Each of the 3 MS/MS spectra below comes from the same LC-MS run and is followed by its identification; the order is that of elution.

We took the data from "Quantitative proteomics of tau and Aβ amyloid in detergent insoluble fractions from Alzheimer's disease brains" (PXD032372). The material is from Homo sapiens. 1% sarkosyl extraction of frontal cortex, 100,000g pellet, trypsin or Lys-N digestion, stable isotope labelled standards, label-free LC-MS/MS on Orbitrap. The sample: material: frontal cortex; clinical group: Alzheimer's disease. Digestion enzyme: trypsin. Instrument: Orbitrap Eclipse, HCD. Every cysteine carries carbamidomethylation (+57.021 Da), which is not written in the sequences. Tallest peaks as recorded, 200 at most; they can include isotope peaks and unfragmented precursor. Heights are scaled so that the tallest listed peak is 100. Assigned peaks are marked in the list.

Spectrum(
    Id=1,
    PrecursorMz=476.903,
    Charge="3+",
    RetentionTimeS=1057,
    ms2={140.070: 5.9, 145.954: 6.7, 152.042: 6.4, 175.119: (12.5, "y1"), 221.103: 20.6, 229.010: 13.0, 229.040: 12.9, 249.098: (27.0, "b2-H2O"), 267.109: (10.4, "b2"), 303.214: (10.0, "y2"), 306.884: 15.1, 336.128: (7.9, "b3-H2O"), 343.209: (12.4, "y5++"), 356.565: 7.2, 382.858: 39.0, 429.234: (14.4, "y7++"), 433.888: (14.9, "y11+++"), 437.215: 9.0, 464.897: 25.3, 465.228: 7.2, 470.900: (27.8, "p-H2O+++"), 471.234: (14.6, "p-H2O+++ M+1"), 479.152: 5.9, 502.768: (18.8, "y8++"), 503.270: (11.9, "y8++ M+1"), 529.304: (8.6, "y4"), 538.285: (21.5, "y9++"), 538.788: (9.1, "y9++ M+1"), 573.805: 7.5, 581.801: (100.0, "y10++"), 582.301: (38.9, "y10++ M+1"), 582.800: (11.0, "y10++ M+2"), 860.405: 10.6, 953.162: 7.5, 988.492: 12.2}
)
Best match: EHSAFGDRPEKR
Confidence in the match: 99%
Chemical formula: C60H93N21O20; Calculated monoisotopic mass: 1427.6906 Da; Species: Homo sapiens; Observed mass: 1427.687 Da; Residues whose order the peaks leave open: G6-D7, P9-E10

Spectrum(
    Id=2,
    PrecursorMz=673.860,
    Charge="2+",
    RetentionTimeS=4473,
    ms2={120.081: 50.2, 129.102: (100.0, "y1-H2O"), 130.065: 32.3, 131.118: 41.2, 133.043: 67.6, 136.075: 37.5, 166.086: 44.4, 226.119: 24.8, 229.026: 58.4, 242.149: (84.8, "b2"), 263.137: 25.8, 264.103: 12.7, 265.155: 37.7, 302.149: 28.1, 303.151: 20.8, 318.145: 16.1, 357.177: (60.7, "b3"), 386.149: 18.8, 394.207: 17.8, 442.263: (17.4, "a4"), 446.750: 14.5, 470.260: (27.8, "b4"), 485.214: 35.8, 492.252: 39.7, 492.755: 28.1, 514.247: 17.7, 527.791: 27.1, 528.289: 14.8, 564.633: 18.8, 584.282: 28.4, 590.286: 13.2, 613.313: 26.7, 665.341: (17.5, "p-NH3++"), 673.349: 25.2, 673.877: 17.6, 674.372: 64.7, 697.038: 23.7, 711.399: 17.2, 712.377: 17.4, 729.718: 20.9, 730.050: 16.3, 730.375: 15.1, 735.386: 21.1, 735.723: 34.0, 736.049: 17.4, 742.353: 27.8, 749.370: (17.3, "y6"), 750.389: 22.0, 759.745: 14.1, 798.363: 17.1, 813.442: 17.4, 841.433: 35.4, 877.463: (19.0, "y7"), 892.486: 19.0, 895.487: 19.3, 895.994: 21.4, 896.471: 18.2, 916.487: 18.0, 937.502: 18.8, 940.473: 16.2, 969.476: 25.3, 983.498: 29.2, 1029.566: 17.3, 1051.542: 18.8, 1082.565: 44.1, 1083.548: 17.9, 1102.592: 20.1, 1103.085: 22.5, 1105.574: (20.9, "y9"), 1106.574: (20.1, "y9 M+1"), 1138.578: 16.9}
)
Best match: LQDIKEKETDK
Confidence in the match: 90%
Chemical formula: C57H99N15O22; Calculated monoisotopic mass: 1345.7089 Da; Species: Homo sapiens; Observed mass: 1345.705 Da; Residues whose order the peaks leave open: L1-Q2, E6-K11

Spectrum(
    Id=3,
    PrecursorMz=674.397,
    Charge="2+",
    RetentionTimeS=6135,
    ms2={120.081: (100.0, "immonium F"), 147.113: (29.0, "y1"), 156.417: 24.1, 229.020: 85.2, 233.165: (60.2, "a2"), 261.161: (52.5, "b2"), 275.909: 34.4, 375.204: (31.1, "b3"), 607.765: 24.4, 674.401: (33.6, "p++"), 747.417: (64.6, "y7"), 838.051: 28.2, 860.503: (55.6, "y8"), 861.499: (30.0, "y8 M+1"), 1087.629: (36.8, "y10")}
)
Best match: FLNLLGDTITLK
Confidence in the match: 90%
Chemical formula: C63H106N14O18; Calculated monoisotopic mass: 1346.7810 Da; Species: Homo sapiens; Observed mass: 1346.779 Da; Residues whose order the peaks leave open: F1-L2, G6-L11